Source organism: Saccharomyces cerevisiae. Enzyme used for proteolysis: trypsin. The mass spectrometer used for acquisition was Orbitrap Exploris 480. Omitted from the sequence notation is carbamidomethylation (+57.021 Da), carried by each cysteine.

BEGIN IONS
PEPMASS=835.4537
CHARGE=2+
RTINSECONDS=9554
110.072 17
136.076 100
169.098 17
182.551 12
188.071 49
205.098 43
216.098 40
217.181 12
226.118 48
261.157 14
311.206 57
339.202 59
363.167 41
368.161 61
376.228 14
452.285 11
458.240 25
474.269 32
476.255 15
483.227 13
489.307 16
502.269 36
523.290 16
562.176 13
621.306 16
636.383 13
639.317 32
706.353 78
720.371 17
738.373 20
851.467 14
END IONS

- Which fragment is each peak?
  205.098 (y1) | 368.161 (y2) | 706.353 (y6) | 216.098 (b2) | 363.167 (b3) | 476.255 (b4) | 639.317 (b5) | 851.467 (b7) | 458.240 (b4-H2O) | 621.306 (b5-H2O) | 720.371 (b6-H2O) | 169.098 (internal-PA) | 226.118 (internal-PAG) | 339.202 (internal-IPAG) | 489.307 (internal-LYVL) | 502.269 (internal-PAGIY) | 523.290 (internal-FLYV) | 136.076 (Imm-Y)

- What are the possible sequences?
  SQFLYVLIPAGIYW
Probability: 99%
Runners-up: -

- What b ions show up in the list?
  b2, b3, b4, b5 and b7.

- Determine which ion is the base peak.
  At m/z 136.076: Imm-Y, corresponding to the immonium ion of tyrosine.

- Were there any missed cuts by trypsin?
  No.

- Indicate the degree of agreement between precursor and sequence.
  Compared with the calculated m/z (835.4531), the error amounts to +0.8 ppm.